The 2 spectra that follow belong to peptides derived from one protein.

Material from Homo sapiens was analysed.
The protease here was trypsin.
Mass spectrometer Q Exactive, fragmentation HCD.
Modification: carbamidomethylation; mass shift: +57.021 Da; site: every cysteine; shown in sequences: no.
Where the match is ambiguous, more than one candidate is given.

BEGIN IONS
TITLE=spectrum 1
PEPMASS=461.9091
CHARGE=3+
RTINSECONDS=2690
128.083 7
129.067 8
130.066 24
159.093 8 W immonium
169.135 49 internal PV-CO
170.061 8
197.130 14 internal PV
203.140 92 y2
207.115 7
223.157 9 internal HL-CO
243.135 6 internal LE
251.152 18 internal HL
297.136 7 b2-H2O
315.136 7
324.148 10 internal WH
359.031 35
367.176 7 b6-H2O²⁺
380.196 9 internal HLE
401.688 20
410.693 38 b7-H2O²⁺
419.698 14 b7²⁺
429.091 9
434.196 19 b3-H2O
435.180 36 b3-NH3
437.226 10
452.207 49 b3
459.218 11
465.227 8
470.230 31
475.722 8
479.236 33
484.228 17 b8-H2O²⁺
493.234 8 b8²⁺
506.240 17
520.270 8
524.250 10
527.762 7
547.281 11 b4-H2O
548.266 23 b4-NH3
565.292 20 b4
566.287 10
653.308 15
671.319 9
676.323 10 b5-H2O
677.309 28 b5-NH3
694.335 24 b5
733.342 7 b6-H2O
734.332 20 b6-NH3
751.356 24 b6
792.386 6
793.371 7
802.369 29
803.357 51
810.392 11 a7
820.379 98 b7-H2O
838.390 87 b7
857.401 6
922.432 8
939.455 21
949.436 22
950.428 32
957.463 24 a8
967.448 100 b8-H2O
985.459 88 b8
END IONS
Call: QWHLEGSFPVLA
Reliability: confident, 99%

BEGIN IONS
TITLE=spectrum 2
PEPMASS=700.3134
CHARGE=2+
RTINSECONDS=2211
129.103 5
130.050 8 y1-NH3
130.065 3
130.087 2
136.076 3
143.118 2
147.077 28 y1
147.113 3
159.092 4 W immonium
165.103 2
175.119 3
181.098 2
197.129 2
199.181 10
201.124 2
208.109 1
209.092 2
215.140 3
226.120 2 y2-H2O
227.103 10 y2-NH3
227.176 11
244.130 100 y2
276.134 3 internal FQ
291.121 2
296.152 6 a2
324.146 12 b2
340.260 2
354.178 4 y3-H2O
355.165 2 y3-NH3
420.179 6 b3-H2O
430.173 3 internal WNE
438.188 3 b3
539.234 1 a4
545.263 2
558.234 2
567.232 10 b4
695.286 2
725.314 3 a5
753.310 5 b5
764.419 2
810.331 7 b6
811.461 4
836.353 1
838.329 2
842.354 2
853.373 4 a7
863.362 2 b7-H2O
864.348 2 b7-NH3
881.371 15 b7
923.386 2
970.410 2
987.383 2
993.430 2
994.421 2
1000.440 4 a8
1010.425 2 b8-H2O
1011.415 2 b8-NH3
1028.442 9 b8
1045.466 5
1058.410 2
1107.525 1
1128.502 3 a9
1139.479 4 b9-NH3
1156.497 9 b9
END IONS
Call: HWNEWGAFQPQ
Reliability: confident, 99%

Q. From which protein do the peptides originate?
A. Beta-crystallin B1 (CRYBB1, P53674).

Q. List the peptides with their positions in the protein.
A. HWNEWGAFQPQ (215-225), QWHLEGSFPVLA (236-247).

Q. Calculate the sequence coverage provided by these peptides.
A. 23 of 252 residues (9%).